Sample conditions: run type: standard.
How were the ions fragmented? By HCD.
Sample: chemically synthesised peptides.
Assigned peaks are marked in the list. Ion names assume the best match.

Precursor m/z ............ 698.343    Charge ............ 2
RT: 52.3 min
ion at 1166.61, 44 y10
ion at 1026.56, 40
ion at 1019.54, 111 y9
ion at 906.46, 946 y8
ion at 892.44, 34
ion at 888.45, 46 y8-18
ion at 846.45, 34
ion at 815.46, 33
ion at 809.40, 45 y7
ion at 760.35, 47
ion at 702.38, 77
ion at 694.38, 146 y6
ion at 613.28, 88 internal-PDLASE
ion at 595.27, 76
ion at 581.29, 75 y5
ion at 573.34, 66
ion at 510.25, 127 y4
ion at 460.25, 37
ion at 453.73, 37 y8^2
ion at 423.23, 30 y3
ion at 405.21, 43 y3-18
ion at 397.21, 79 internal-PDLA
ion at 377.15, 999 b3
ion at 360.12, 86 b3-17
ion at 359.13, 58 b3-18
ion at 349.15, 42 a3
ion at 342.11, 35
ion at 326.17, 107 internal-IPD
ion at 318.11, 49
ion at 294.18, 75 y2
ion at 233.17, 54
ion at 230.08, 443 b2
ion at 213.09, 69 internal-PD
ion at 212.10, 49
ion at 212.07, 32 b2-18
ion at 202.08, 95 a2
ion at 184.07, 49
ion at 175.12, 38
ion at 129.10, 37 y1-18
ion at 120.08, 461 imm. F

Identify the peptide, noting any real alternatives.
NDFIPDLASEFK (confidence 99%)

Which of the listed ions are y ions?
y2, y3, y4, y5, y6, y7, y8, y9 and y10.

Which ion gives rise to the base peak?
Ion: b3. m/z: 377.15. Corresponds to the first 3 residues (NDF), charge 1+.

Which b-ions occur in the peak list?
b2 and b3.